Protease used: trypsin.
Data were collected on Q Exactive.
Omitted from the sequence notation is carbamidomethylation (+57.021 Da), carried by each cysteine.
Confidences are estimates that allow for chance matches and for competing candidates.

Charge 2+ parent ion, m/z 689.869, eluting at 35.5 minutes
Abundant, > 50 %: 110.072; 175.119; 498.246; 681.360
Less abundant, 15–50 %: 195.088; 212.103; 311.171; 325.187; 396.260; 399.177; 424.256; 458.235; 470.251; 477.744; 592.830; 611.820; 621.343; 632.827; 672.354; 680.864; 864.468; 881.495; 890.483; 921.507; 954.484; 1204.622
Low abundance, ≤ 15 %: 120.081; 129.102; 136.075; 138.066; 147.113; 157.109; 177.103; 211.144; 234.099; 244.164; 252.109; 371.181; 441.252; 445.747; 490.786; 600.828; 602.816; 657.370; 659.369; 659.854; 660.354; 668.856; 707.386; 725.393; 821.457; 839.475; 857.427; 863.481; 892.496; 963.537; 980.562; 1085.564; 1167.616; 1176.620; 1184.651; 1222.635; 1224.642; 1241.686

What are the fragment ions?
110.072 is imm(H), 120.081 is imm(F), 157.109 is y1-H2O+, 175.119 is y1+, 195.088 is b2+, 234.099 is b3-H2O+, 252.109 is b3+, 371.181 is a4+, 399.177 is b4+, 441.252 is y8++, 458.235 is y4+, 470.251 is a5+, 490.786 is y9++, 498.246 is b5+, 592.830 is y11++, 602.816 is b12++, 621.343 is y12++, 680.864 is precursor-H2O++, 681.360 is precursor-NH3++, 863.481 is y8-H2O+, 864.468 is y8-NH3+, 881.495 is y8+, 921.507 is b9+, 963.537 is y9-NH3+, 980.562 is y9+, 1167.616 is y11-NH3+, 1176.620 is a12+, 1184.651 is y11+, 1204.622 is b12+, 1224.642 is y12-NH3+, 1241.686 is y12+

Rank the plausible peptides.
- HGGFVPGIRPGER	99%

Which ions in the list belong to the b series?
b2, b3, b4, b5, b9 and b12.

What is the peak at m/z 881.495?
The ion at m/z 881.495 is y8+, corresponding to the last 8 residues (PGIRPGER), charge 1+.

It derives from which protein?
Protein translocase subunit SecY (secY, A0ABX6EII0, Methylocystis rosea), residues 350 to 362.

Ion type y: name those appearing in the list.
y1, y4, y8, y9, y11 and y12.